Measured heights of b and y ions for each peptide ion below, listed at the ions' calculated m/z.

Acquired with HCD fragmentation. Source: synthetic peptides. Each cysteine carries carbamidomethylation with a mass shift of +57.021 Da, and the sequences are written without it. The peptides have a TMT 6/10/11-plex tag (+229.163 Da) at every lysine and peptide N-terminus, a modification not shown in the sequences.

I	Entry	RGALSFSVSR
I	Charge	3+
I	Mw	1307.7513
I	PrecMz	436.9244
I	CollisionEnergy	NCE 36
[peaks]
175.12 1.00 y1
193.64 0.06 b1(2+)
262.15 0.14 y2
357.73 0.17 b5(2+)
361.22 0.13 y3
431.26 0.23 b6(2+)
448.25 0.69 y4
474.78 0.42 b7(2+)
567.83 0.10 b9(2+)
595.32 0.36 y5
682.35 0.38 y6
714.45 0.10 b5
795.44 0.07 y7
861.51 0.08 b6
923.49 0.12 y9
948.55 0.14 b7

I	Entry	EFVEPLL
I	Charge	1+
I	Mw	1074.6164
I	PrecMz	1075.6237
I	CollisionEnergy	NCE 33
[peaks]
245.19 0.02 y2
342.24 0.05 y3
506.28 0.64 b2
605.35 0.45 b3
734.39 1.00 b4
831.45 0.10 b5
944.53 0.10 b6

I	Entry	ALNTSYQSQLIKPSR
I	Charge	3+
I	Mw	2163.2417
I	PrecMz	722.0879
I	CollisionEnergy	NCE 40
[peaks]
175.12 0.53 y1
262.15 0.04 y2
301.21 1.00 b1
358.73 0.07 y4(2+)
359.20 0.90 y3
414.29 0.55 b2
415.28 0.14 y5(2+)
471.82 0.10 y6(2+)
528.33 0.68 b3
535.85 0.09 y7(2+)
579.36 0.15 y8(2+)
629.38 0.56 b4
643.39 0.10 y9(2+)
724.92 0.10 y10(2+)
768.44 0.09 y11(2+)
818.96 0.07 y12(2+)
829.55 0.45 y5
875.99 0.12 y13(2+)
879.48 0.49 b6
903.53 0.10 b12(2+)
932.53 0.12 y14(2+)
942.63 0.37 y6
995.57 0.20 b14(2+)
1007.54 0.27 b7
1070.69 0.25 y7
1094.57 0.19 b8
1157.72 0.66 y8
1222.63 0.22 b9
1285.78 0.33 y9
1335.71 0.11 b10
1448.84 0.24 y10
1535.87 0.16 y11
1636.92 0.08 y12
1750.96 0.03 y13

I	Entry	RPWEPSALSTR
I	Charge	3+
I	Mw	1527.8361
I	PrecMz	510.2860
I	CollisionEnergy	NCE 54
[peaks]
175.12 1.00 y1
193.64 0.12 b1(2+)
242.17 0.04 b2(2+)
276.17 0.14 y2
335.21 0.08 b3(2+)
363.20 0.24 y3
399.73 0.39 b4(2+)
448.25 0.26 b5(2+)
476.28 0.12 y4
483.32 0.05 b2
491.77 0.29 b6(2+)
527.29 0.06 b7(2+)
547.32 0.16 y5
634.35 0.34 y6
669.40 0.05 b3
731.40 0.28 y7
798.45 0.09 b4
982.53 0.06 b6